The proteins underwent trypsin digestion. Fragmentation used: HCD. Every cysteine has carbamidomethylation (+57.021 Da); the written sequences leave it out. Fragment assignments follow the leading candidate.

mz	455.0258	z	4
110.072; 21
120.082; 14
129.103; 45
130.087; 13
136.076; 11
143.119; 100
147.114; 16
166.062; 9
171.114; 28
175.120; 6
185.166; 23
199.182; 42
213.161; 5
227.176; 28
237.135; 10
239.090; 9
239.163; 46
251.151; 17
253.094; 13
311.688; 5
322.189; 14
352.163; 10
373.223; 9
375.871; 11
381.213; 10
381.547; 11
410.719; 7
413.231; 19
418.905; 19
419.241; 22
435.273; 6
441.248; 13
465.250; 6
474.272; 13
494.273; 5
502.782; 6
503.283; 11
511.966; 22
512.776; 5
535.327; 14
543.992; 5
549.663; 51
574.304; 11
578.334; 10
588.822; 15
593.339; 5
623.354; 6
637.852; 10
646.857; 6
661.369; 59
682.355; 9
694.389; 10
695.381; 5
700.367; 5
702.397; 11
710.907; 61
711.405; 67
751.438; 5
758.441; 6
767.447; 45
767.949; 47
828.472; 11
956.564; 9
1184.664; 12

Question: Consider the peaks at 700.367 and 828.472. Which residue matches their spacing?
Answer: Gap of 128.105 observed, consistent with residue mass 128.095 for lysine (K).

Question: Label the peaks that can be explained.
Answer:
y1 +K	147.114
y5	700.367
y6 +K	828.472
y7 +K	956.564
y8++ +I	535.327
y9 +D	1184.664
y10++ +H	661.369
y10+++	441.248
y11++ +V	710.907
y11+++	474.272
y12++ +L	767.447
y12+++	511.966
y13+++ +I	549.663
b2 +AV	171.114
y1-H2O	129.103
y1-NH3	130.087
y5-H2O	682.355
y11-NH3++	702.397
y12-H2O++	758.441
a2	143.119
int VI-CO	185.166
int IL-CO	199.182
int VI	213.161
int IL	227.176
int VH	237.135
int HD	253.094
int VHD	352.163
int LVHD	465.250
int HDIK	494.273
H immonium	110.072
F immonium	120.082
Y immonium	136.076
y11++ 13C	711.405
y12++ 13C	767.949

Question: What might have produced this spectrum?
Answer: AVILVHDIKKDFYKK
Confidence: firm